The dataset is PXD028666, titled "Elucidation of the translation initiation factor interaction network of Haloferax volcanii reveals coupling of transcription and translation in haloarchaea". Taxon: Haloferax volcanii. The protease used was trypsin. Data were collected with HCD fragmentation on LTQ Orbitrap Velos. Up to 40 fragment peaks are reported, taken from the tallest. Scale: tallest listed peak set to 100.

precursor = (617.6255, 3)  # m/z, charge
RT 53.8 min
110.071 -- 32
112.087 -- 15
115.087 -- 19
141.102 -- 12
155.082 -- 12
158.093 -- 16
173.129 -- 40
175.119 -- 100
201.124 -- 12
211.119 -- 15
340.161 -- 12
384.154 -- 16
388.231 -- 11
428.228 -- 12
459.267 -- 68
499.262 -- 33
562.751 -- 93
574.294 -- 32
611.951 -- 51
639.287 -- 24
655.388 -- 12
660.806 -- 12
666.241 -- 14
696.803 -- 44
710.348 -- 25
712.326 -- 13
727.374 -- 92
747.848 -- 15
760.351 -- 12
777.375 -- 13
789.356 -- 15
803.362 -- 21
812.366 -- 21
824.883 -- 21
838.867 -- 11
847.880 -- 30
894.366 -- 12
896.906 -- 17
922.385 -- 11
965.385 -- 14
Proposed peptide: RAEAAIDAAAEADDAAAAR and a sodium ion in place of a proton (+21.982 Da), position not fixed by the fragments
Reliability: fairly high
Interpreted peaks:
110.071 -- 32 = none
112.087 -- 15 = imm(R-NH3)
115.087 -- 19 = none
141.102 -- 12 = none
155.082 -- 12 = none
158.093 -- 16 = y1-NH3
173.129 -- 40 = none
175.119 -- 100 = y1
201.124 -- 12 = none
211.119 -- 15 = b2-NH3
340.161 -- 12 = b3-NH3
384.154 -- 16 = none
388.231 -- 11 = y4
428.228 -- 12 = b4
459.267 -- 68 = y5
499.262 -- 33 = b5
562.751 -- 93 = y12++
574.294 -- 32 = y6
611.951 -- 51 = precursor-NH3+++
639.287 -- 24 = b13++
655.388 -- 12 = none
660.806 -- 12 = none
666.241 -- 14 = none
696.803 -- 44 = b14++
710.348 -- 25 = b7-NH3
712.326 -- 13 = y15++
727.374 -- 92 = b7
747.848 -- 15 = y16++
760.351 -- 12 = y8
777.375 -- 13 = none
789.356 -- 15 = none
803.362 -- 21 = b17++
812.366 -- 21 = y17++
824.883 -- 21 = none
838.867 -- 11 = b18++
847.880 -- 30 = y18++
894.366 -- 12 = y9-NH3
896.906 -- 17 = none
922.385 -- 11 = none
965.385 -- 14 = y10-NH3